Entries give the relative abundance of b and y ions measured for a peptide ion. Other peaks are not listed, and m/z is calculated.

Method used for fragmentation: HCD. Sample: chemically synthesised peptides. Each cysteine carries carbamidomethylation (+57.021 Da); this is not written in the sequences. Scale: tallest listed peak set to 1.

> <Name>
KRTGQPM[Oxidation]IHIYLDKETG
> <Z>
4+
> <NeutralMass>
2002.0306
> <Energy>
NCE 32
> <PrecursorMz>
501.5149
#m/e	Relative	assignment
177.087	0.57	y2+
222.140	0.23	b4++
285.203	0.01	b2+
286.169	0.09	b5++
306.130	0.04	y3+
331.671	0.01	y6++
334.696	0.05	b6++
355.859	0.24	b9+++
359.185	0.04	y9+++
393.554	0.09	b10+++
408.213	0.12	b7++
413.203	0.04	y7++
434.225	0.15	y4+
443.272	0.16	b4+
447.908	0.06	b11+++
464.755	0.13	b8++
469.745	0.07	y8++
478.243	0.33	y12+++
523.945	0.07	b13+++
533.285	1.00	b9++
538.275	0.06	y9++
549.251	0.27	y5+
566.643	0.01	b14+++
571.331	0.23	b5+
589.827	0.23	b10++
594.817	0.05	y10++
609.658	0.10	b15+++
625.652	0.04	y16+++
643.340	0.01	b16+++
662.336	0.31	y6+
668.334	0.04	y11++
671.358	0.13	b11++
716.861	0.35	y12++
727.900	0.04	b12++
785.414	0.13	b13++
815.419	0.02	b7+
825.399	0.29	y7+
849.461	0.02	b14++
928.503	0.03	b8+
938.483	0.04	y8+
1075.542	0.02	y9+

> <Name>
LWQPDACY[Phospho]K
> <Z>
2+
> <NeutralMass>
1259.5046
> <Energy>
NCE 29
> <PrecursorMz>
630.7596
#m/e	Relative	assignment
300.171	0.36	b2+
368.622	0.01	y5++
390.142	0.04	y2+
417.149	0.02	y6++
428.229	0.10	b3+
550.173	0.08	y3+
574.218	0.01	y8++
621.210	0.15	y4+
736.237	0.06	y5+
833.290	1.00	y6+
961.349	0.02	y7+
1147.428	0.01	y8+

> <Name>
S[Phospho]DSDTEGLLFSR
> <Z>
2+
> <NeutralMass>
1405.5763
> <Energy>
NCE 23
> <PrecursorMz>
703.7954
#m/e	Relative	assignment
175.119	0.17	y1+
262.151	0.58	y2+
283.033	0.11	b2+
370.065	0.11	b3+
409.219	0.96	y3+
485.092	0.14	b4+
522.303	1.00	y4+
586.139	0.19	b5+
635.388	0.17	y5+
692.409	0.97	y6+
821.452	0.67	y7+
885.287	0.16	b8+
922.499	0.44	y8+
1037.526	0.35	y9+
1124.558	0.11	y10+

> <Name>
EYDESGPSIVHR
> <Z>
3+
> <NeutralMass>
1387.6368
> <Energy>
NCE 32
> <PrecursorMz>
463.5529
#m/e	Relative	assignment
156.593	0.02	y2++
175.119	0.42	y1+
206.127	0.05	y3++
262.669	0.04	y4++
293.113	0.04	b2+
306.185	0.05	y5++
312.178	0.56	y2+
354.711	0.88	y6++
383.222	0.54	y7++
408.140	0.03	b3+
411.246	1.00	y3+
426.738	0.41	y8++
491.259	0.05	y9++
524.330	0.40	y4+
537.183	0.02	b4+
548.773	0.13	y10++
611.362	0.58	y5+
630.304	0.02	y11++
708.415	0.37	y6+
765.437	0.27	y7+
852.469	0.25	y8+

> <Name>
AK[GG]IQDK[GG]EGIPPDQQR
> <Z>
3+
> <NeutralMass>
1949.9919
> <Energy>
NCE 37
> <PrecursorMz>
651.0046
#m/e	Relative	assignment
175.119	0.08	y1+
303.178	0.01	y2+
314.182	0.09	b2+
322.162	0.16	y5++
370.688	0.45	y6++
427.266	0.08	b3+
431.236	0.22	y3+
546.263	0.12	y4+
643.316	0.51	y5+
670.352	0.03	b5+
740.369	1.00	y6+
853.453	0.02	y7+
910.474	0.07	y8+
912.490	0.03	b6+
1098.554	0.03	b8+

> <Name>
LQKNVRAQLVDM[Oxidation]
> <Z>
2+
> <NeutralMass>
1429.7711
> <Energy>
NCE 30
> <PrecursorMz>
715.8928
#m/e	Relative	assignment
166.053	0.39	y1+
242.150	0.52	b2+
281.080	1.00	y2+
370.245	0.03	b3+
380.149	0.23	y3+
405.751	0.04	b7++
469.780	0.15	b8++
484.288	0.09	b4+
493.233	0.08	y4+
526.322	0.35	b9++
575.856	0.36	b10++
583.356	0.04	b5+
595.322	0.33	y10++
633.370	0.57	b11++
659.351	0.09	y11++
739.457	0.08	b6+
810.494	0.12	b7+
848.429	0.16	y7+
938.553	0.25	b8+
947.498	0.11	y8+
1051.637	0.29	b9+
1061.541	0.32	y9+
1150.705	0.52	b10+
1189.636	0.43	y10+
1265.732	0.21	b11+